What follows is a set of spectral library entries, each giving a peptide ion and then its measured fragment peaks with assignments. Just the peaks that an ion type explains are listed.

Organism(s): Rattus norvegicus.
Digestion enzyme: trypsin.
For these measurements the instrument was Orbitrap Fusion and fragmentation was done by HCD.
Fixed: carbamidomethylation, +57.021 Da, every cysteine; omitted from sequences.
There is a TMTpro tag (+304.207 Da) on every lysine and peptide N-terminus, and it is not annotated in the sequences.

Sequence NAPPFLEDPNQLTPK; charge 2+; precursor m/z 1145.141
212.103 (52) PN internal
243.109 (15) NQ internal
305.214 (122) whole tag
340.161 (73) PNQ internal
342.181 (38) PPF internal
391.262 (52) a1
419.257 (489) b1
451.320 (157) y1
453.245 (29) PNQL internal
455.189 (15) DPNQ internal
455.265 (59) PPFL internal
462.299 (183) a2
490.294 (472) b2
530.361 (16) y2-H2O
548.373 (1000) y2
584.308 (76) PPFLE internal
587.347 (100) b3
602.282 (39) PFLED internal
631.409 (34) y3-H2O
649.420 (158) y3
699.335 (254) PPFLED internal
762.504 (54) y4
803.473 (49) a5
831.468 (85) b5
873.537 (27) y5-NH3
890.563 (22) y5
891.987 (16) y13-NH3++
900.496 (77) y13++
916.560 (21) a6
944.550 (55) b6
1004.605 (16) y6
1073.594 (44) b7
1101.659 (153) y7
1171.594 (29) b8-NH3
1188.622 (164) b8
1216.688 (26) y8
Chance of being right: 99%

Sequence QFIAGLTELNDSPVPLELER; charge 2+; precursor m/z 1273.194
158.092 (32) y1-NH3
175.119 (262) y1
183.149 (64) PL-CO internal
197.128 (30) PV internal
211.144 (48) PL internal
243.134 (42) EL internal
304.162 (47) y2
305.215 (157) whole tag
340.187 (155) PLE internal
400.219 (30) y3-NH3
405.278 (217) a1
417.246 (175) y3
433.273 (851) b1
453.271 (57) PLEL internal
546.288 (59) y4
552.346 (236) a2
580.342 (729) b2
582.313 (47) PLELE internal
659.373 (24) y5
665.431 (167) a3
693.426 (516) b3
736.467 (23) a4
739.399 (144) y6-NH3
756.425 (364) y6
764.463 (323) b4
821.484 (236) b5
855.493 (30) y7
906.573 (63) a6
934.568 (155) b6
952.546 (164) y8
1017.605 (21) b7-H2O
1021.568 (42) y9-H2O
1022.557 (33) y9-NH3
1035.615 (51) b7
1039.578 (1000) y9
1154.604 (59) y10
1164.658 (83) b8
1251.623 (26) y11-NH3
1264.190 (25) precursor-H2O++
1264.687 (43) precursor-NH3++
1268.649 (65) y11
1277.744 (24) b9
1381.732 (107) y12
1506.812 (54) b11
1510.777 (38) y13
1611.822 (65) y14
1724.906 (27) y15
1781.929 (92) y16
1852.966 (112) y17
1966.053 (24) y18
Chance of being right: 99%